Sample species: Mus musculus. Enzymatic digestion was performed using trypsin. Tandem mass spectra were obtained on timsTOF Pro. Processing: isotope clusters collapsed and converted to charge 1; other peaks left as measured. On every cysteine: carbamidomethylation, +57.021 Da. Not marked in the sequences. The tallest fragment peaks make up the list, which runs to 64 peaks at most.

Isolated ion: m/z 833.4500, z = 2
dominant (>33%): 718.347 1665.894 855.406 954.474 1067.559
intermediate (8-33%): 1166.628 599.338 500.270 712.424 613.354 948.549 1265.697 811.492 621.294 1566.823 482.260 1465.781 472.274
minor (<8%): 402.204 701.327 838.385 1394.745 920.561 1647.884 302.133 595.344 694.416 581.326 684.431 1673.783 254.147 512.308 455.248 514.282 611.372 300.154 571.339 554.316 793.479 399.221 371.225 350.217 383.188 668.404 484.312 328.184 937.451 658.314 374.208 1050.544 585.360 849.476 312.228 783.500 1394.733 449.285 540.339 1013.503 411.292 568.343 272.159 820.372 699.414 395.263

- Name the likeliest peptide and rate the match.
  VTAEVVLVHPGGGSTSR [0.99]

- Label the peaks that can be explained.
  718.347: y8
1665.894: precursor
855.406: y9
954.474: y10
1067.559: y11
1166.628: y12
599.338: b6
500.270: b5
712.424: b7
948.549: b9
1265.697: y13
811.492: b8
621.294: y7
1566.823: y16
482.260: b5-18
1465.781: y15
472.274: a5
701.327: y8-17
838.385: y9-17
920.561: a9
302.133: int. TAE
694.416: b7-18
581.326: b6-18
684.431: a7
254.147: b3-18
300.154: int. AEV
793.479: b8-18
399.221: int. AEVV
350.217: int. LVH
383.188: b4-18
328.184: int. EVV
937.451: y10-17
312.228: int. VVL
783.500: a8
1394.733: y14
449.285: int. VLVH
272.159: b3

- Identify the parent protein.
  Dolichyl-diphosphooligosaccharide--protein glycosyltransferase subunit 1 (Rpn1, Q91YQ5), residues 50 to 66.